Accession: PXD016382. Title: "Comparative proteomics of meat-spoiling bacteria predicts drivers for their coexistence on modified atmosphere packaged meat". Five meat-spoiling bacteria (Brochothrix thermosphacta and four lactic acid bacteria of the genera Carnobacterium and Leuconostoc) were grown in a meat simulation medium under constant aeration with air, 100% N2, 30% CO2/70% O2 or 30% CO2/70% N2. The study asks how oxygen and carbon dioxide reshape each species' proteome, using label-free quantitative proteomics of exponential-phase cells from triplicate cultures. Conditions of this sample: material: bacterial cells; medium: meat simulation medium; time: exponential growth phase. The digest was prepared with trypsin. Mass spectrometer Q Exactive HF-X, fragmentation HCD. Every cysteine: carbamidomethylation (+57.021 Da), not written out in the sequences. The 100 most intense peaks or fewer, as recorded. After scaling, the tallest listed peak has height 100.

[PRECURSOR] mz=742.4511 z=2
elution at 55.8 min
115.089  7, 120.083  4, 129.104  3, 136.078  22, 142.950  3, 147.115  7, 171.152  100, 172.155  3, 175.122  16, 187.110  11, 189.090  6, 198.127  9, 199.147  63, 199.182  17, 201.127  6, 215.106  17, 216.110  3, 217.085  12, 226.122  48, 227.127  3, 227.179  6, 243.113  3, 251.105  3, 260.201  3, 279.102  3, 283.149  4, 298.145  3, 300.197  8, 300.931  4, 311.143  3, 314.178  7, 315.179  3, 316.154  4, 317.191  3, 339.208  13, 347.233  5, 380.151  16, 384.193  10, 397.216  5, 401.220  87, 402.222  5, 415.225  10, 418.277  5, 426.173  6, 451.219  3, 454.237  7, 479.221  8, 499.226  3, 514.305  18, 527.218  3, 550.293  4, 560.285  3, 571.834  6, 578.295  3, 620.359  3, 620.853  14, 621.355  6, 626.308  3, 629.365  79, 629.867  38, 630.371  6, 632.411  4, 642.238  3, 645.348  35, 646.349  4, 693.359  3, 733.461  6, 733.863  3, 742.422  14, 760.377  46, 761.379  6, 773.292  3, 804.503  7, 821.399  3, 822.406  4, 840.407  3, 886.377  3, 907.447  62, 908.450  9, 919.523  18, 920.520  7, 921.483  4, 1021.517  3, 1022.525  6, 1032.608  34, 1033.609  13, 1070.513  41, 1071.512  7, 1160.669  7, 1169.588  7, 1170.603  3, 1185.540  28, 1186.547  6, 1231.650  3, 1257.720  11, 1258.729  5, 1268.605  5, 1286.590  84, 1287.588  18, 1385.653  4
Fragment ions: {"147.115": "y1", "260.201": "y2", "347.233": "y3", "632.411": "y6", "733.461": "y7", "919.523": "y9", "1032.608": "y10", "1160.669": "y11", "1257.720": "y12", "629.365": "y12++", "227.179": "b2", "129.104": "y1-H2O", "571.834": "y11-H2O++", "620.359": "y12-H2O++", "620.853": "y12-NH3++", "199.182": "a2", "621.355": "y12-NH3++ isotope", "629.867": "y12++ isotope", "630.371": "y12++ 2nd isotope", "920.520": "y9 isotope", "1033.609": "y10 isotope", "1258.729": "y12 isotope"}
Match: LLPQLDATTIASIK
Estimated probability: 99%
Other candidates: nothing close
Precursor error: +14.7 ppm | Explained intensity: 22% | Backbone bonds with an ion: 9 of 13 | Precursor neutral mass: 1482.888 Da
Further peaks fit a co-eluting peptide: VVTDYFDMIPER (2+), giving y1 175.122, b2 199.147, b3 300.197, y3 401.220, b4 415.225, y4 514.305, y5 645.348, y6 760.377, y7 907.447, y8 1070.513, y9 1185.540, y10 1286.590, y11 1385.653